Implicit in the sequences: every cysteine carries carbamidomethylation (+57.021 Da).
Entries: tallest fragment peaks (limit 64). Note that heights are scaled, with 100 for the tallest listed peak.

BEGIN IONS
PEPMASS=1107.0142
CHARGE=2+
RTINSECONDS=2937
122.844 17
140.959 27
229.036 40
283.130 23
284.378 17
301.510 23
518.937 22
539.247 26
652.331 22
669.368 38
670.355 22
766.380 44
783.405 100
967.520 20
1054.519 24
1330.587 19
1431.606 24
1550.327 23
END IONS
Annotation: y_2 +TY at 283.130, b_6 at 669.368, b_7 +N at 783.405, b_10 +PSS at 1054.519, b_5-NH3 at 539.247, b_6-NH3 at 652.331, b_7-NH3 at 766.380
Sequence: KNAQNINPSSSQNSQNFATY [about even, 60%]
Neutral mass: 2212.014 Da

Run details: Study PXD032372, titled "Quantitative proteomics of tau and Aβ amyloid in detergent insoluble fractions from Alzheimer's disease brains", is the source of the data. The sample was obtained from Homo sapiens. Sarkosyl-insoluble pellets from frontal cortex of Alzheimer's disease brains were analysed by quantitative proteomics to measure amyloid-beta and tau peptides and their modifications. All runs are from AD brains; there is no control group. Conditions of this sample: material: frontal cortex; clinical group: Alzheimer's disease. Peptides were generated by digestion with Lys-N. These are HCD spectra acquired on Orbitrap Eclipse.